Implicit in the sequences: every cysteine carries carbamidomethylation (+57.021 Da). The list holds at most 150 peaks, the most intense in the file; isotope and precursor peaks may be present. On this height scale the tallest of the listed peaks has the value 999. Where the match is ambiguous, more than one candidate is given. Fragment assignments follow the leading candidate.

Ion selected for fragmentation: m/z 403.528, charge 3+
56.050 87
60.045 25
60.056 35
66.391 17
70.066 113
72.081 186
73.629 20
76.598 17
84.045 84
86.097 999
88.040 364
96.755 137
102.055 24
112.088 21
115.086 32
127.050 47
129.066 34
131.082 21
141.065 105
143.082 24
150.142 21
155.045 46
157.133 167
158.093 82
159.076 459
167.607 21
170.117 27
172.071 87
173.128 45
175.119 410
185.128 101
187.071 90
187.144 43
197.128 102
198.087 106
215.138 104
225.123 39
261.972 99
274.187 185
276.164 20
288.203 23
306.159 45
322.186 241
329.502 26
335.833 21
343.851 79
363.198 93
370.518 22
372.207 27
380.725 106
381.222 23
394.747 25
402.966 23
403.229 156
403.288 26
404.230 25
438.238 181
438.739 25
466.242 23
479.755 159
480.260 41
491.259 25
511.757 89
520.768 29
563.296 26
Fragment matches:
mz,ion
60.045,S immonium
84.045,Q-NH3 immonium
86.097,L/I immonium
88.040,a(1)
112.088,R-NH3 immonium
158.093,y(1)-NH3
159.076,a(2)
175.119,y(1)
187.071,b(2)
276.164,y(2)
363.198,y(3)
372.207,y(6)-NH3++
380.725,y(6)++
438.238,y(7)++
438.739,y(7)++ isotope
479.755,y(8)-CH4SO++
480.260,y(8)-CH4SO++ isotope
491.259,y(4)
511.757,y(8)++
Match: DAM[Oxidation]DRLQSTR (confidence 99%)
Monoisotopic mass: 1207.5615 Da
Matched intensity: 53%
Cleavages seen: 7 of 9
Protein match: Tetraspanin (TRIADDRAFT_58643, B3S398)

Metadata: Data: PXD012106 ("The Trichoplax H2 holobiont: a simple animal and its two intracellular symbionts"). This one is from Trichoplax sp. H2. Recorded for this sample: material: whole animals. The protein sample was treated with trypsin for digestion. MS/MS on Q Exactive, fragmentation by HCD.